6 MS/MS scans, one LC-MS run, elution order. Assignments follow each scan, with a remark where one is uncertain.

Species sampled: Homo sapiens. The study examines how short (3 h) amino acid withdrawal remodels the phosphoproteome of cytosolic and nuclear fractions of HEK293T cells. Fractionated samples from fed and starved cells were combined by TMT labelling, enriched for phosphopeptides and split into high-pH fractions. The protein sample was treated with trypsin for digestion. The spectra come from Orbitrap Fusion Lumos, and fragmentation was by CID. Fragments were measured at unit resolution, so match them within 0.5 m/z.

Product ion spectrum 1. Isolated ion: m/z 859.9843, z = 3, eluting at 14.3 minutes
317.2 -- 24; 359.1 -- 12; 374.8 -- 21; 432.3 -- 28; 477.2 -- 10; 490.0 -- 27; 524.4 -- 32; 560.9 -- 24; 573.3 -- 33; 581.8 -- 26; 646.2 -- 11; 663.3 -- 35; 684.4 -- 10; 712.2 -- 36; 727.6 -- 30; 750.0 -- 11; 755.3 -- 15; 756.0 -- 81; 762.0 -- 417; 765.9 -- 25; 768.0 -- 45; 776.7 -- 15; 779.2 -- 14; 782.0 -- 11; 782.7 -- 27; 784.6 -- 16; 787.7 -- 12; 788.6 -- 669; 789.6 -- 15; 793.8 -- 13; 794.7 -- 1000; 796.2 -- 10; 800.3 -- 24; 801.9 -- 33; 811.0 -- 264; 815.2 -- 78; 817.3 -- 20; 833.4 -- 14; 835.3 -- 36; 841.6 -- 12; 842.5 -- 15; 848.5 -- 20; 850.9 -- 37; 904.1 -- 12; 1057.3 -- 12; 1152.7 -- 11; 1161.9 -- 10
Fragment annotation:
317.2	y3(2+)
374.8	y4(2+)
432.3	y5(2+)
524.4	y7-H3PO4(2+)
573.3	y7(2+)
581.8	y8-H3PO4(2+)
663.3	y9-H3PO4(2+)
712.2	y9(2+)
768.0	y10-H2O(2+)
811.0	y11-H3PO4(2+)
Potential peptides:
* [TMT6plex]-EMS[Phospho]SDS[Phospho]EYDS[Phospho]DDDRTK[TMT6plex] (confidence 0.50)
* [TMT6plex]-EMSS[Phospho]DS[Phospho]EYDS[Phospho]DDDRTK[TMT6plex] (confidence 0.35)
* [TMT6plex]-EMS[Phospho]S[Phospho]DSEYDS[Phospho]DDDRTK[TMT6plex] (confidence 0.10)
Too few site-determining ions to place the modification firmly.
Precursor neutral mass: 2576.931 Da

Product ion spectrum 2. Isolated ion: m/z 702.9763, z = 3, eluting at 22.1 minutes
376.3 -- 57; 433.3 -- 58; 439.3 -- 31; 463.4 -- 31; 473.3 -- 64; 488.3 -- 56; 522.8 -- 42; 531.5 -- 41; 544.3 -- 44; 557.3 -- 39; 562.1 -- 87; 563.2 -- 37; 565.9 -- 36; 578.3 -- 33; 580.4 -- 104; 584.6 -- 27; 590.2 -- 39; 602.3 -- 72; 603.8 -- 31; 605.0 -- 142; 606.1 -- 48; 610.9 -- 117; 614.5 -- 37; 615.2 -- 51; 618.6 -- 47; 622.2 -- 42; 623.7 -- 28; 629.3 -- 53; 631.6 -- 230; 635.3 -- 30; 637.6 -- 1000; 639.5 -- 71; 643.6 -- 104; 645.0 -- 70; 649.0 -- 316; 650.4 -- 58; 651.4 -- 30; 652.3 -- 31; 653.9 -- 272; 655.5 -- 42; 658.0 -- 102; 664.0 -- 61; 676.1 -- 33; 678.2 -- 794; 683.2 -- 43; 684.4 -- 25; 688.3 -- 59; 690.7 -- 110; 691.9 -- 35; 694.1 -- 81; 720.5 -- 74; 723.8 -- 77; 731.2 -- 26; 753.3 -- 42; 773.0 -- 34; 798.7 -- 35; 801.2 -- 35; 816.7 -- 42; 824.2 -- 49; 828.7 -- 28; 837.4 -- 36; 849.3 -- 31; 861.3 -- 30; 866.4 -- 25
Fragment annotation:
376.3	y1
433.3	y2
562.1	y3
563.2	y3 13C
580.4	b8-H3PO4(2+)
649.0	y4
723.8	b11-H3PO4(2+)
849.3	y6
Potential peptides:
* [TMT6plex]-RYSGS[Phospho]DS[Phospho]DSISEGK[TMT6plex] via the M+1 peak (confidence 0.45)
* [TMT6plex]-RYS[Phospho]GSDS[Phospho]DSISEGK[TMT6plex] via the M+1 peak (confidence 0.20)
Too few site-determining ions to place the modification firmly.
Precursor neutral mass: 2105.907 Da (M+1 peak)

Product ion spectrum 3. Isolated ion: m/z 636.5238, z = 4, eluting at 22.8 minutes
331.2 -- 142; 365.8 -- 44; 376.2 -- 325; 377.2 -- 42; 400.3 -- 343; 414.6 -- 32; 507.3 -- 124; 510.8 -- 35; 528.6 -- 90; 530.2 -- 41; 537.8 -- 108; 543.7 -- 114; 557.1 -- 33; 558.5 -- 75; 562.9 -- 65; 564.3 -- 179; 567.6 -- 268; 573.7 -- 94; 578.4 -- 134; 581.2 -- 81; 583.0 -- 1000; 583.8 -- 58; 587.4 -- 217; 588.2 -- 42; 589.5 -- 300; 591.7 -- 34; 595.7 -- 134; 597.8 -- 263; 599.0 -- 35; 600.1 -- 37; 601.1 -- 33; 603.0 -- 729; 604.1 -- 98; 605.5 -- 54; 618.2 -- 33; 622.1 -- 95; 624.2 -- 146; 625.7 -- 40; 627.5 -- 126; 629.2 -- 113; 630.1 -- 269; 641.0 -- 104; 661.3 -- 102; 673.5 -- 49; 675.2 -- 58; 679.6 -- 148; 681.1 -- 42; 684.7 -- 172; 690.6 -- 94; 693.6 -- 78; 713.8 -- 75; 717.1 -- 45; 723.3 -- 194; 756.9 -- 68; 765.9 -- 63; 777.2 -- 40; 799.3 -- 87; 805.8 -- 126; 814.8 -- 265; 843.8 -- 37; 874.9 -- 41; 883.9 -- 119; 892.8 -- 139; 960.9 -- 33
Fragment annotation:
331.2	y4(2+)
365.8	y5-H3PO4(2+)
376.2	y1
377.2	y1 13C
507.3	y2
537.8	y9-H3PO4(2+) or b13-H2O(3+)
564.3	y3
603.0	b9(2+)
629.2	b5-H3PO4
661.3	y4
765.9	b13-H3PO4(2+)
805.8	b13-H2O(2+)
814.8	b13(2+)
892.8	b15-H3PO4(2+)
Potential peptides:
* [TMT6plex]-DGSGT[Phospho]PSRHS[Phospho]LSGSS[Phospho]PGMK[TMT6plex] (confidence 0.25)
* [TMT6plex]-DGSGT[Phospho]PS[Phospho]RHSLSGSS[Phospho]PGMK[TMT6plex] (confidence 0.20)
* [TMT6plex]-DGS[Phospho]GTPSRHS[Phospho]LSGSS[Phospho]PGMK[TMT6plex] (confidence 0.10)
* [TMT6plex]-DGSGTPS[Phospho]RHS[Phospho]LSGSS[Phospho]PGMK[TMT6plex] (confidence 0.10)
Too few site-determining ions to place the modification firmly.
Precursor neutral mass: 2542.066 Da

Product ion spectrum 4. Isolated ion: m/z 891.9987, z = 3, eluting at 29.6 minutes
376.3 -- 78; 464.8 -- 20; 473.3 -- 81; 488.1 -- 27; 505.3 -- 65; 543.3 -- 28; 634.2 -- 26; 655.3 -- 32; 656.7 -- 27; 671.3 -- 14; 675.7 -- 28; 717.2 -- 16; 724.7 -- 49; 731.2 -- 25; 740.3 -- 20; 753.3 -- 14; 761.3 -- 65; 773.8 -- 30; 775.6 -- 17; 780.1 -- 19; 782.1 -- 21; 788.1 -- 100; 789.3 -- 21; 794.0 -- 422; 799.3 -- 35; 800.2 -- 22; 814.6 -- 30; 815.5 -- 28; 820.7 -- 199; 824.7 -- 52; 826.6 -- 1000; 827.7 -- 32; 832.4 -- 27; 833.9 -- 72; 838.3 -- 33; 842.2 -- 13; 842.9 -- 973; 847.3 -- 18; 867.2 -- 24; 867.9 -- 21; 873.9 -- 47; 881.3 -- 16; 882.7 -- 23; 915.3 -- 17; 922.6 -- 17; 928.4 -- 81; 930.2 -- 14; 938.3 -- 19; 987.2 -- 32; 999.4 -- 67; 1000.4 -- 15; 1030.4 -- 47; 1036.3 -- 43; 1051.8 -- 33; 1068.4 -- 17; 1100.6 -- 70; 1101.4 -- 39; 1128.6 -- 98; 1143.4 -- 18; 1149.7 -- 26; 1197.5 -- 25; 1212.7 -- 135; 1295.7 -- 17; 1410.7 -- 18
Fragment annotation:
376.3	y1
505.3	y2
543.3	b3
634.2	y3
656.7	b10-H3PO4(2+)
724.7	y9-H3PO4(2+)
773.8	y9(2+)
799.3	b5
800.2	b5 13C
824.7	y11-H3PO4(2+)
832.4	y5-H3PO4
838.3	y10(2+)
873.9	y11(2+)
928.4	b6
1036.3	b15-H3PO4(2+)
1128.6	b8
1197.5	b9-H3PO4
Potential peptides:
* [TMT6plex]-ALEQQEAES[Phospho]DS[Phospho]S[Phospho]DT[Phospho]EEK[TMT6plex] (confidence 0.90)
Mods: a TMT 6/10/11-plex tag on the N-terminus, phosphorylation on S9, phosphorylation on S11, phosphorylation on S12, phosphorylation on T14 and a TMT 6/10/11-plex tag on K17 | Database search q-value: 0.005 | Precursor neutral mass: 2672.974 Da | Order not fixed by the main ion series: A1-E3, S9-T14

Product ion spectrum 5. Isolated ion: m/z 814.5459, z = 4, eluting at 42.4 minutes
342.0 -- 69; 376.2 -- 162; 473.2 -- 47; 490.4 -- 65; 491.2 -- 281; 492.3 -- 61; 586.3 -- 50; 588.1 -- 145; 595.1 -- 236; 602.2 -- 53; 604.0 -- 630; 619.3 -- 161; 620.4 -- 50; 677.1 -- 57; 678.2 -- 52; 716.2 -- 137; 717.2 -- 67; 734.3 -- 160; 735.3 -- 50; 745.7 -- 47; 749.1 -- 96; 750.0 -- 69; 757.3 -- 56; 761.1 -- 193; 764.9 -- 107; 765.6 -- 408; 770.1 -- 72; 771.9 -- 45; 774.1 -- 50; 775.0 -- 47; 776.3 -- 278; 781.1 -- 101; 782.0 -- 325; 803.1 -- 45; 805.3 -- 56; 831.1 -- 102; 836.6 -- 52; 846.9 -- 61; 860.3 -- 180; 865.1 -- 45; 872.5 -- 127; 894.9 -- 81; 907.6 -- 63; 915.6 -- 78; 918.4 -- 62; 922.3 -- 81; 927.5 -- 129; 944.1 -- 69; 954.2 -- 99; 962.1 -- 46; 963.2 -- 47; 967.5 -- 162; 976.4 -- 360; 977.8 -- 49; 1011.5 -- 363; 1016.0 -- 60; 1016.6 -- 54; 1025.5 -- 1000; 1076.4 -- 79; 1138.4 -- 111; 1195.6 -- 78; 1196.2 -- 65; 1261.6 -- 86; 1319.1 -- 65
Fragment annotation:
376.2	y1
473.2	y2-H2O
491.2	y2
492.3	y2 13C
604.0	y8(2+)
619.3	y3
620.4	y3 13C
734.3	y4
735.3	y4 13C
894.9	b14-H3PO4(2+)
976.4	b15-H3PO4(2+)
1025.5	b15(2+)
1138.4	b17(2+)
1261.6	b19(2+)
1319.1	b20(2+)
Potential peptides:
* [TMT6plex]-GHDDDVS[Phospho]S[Phospho]T[Phospho]SEDDGYPEDMDQDK[TMT6plex] (confidence 0.25)
* [TMT6plex]-GHDDDVSS[Phospho]T[Phospho]S[Phospho]EDDGYPEDMDQDK[TMT6plex] (confidence 0.15)
* [TMT6plex]-GHDDDVS[Phospho]ST[Phospho]S[Phospho]EDDGYPEDMDQDK[TMT6plex] (confidence 0.15)
* [TMT6plex]-GHDDDVS[Phospho]S[Phospho]TS[Phospho]EDDGYPEDMDQDK[TMT6plex] (confidence 0.15)
Too few site-determining ions to place the modification firmly.
Precursor neutral mass: 3254.154 Da

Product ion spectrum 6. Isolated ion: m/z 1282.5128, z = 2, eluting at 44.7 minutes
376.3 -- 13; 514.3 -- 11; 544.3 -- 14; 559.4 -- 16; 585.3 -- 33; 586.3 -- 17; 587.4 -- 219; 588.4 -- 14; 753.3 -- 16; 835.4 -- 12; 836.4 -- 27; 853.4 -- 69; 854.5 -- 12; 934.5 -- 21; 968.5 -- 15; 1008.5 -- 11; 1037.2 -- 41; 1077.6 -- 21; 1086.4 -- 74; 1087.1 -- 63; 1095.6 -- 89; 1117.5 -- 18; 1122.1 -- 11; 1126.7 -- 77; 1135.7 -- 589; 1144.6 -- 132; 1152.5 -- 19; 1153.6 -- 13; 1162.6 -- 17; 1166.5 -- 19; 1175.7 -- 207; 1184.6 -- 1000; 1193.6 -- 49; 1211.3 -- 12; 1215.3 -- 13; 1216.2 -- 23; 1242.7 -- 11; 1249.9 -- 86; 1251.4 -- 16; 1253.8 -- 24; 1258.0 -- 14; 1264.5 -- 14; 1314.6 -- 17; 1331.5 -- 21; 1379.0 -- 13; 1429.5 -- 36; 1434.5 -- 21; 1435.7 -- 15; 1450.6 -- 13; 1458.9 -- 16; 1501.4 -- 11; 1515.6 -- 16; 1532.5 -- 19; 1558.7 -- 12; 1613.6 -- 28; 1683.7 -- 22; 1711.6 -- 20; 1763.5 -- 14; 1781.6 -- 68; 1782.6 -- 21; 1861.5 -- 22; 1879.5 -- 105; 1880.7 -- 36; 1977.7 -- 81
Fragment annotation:
376.3	y1
587.4	b1
588.4	b1 13C
836.4	y5-NH3
853.4	y5
854.5	y5 13C
934.5	b4-H3PO4
1135.7	y7
1152.5	y8-H3PO4
1153.6	y8-H3PO4 13C
1331.5	b7-H3PO4
1429.5	b7
1434.5	y10-H3PO4
1435.7	y10-H3PO4 13C
1613.6	b9-H3PO4
1683.7	a9
1781.6	b10-NH3
1879.5	y13-H3PO4
1977.7	y13
Potential peptides:
* [TMT6plex]-K[TMT6plex]PS[Phospho]T[Phospho]S[Phospho]DDS[Phospho]DSNFEK[TMT6plex] (confidence 0.99)
Mods: a TMT 6/10/11-plex tag on the N-terminus, a TMT 6/10/11-plex tag on K1, phosphorylation on S3, phosphorylation on T4, phosphorylation on S5, phosphorylation on S8 and a TMT 6/10/11-plex tag on K14 | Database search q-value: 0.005 | Precursor neutral mass: 2563.011 Da | Order not fixed by the main ion series: P2-D7, S8-D9, S10-E13